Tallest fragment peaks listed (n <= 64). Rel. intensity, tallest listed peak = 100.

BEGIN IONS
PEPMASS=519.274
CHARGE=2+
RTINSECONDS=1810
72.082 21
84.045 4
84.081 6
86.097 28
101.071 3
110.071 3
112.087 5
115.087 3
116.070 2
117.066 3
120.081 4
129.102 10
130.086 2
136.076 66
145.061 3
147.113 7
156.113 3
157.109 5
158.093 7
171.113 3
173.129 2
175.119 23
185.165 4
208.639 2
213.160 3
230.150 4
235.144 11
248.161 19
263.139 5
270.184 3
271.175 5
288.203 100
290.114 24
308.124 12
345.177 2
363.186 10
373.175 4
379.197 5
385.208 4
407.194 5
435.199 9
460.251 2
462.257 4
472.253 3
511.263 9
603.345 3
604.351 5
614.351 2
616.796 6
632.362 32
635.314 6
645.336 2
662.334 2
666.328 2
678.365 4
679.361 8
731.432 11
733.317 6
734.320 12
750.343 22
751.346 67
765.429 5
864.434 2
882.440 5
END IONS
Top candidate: RYDLSDLR, probability 0.99
Elemental formula: C44H72N14O15
Order taken from the database: R1-D3, L4-S5
Peak assignments:
imm L/I: 86.097
imm R-NH3: 112.087
imm Y: 136.076
y1-H2O: 157.109
y1-NH3: 158.093
y1: 175.119
y2-NH3: 271.175
y2: 288.203
b3: 435.199
y4-H2O: 472.253
y5: 603.345
b5: 635.314
b6-NH3: 733.317
b6: 750.343

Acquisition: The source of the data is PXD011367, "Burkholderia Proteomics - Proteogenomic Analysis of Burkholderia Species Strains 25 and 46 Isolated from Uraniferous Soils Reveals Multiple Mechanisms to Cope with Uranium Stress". Sample organism: Burkholderia sp. H5.7(2011). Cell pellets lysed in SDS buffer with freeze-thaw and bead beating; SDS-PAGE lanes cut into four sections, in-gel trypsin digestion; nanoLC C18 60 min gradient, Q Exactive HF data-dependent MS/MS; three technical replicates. Experimental condition: strain: SRS-46; genome: SAMN08567954; material: cells; treatment: untreated (no uranium); dose: 0 µM uranium; time: 1 day; medium: 4 M medium with 0.04% yeast extract. Peptides were produced with trypsin as the protease.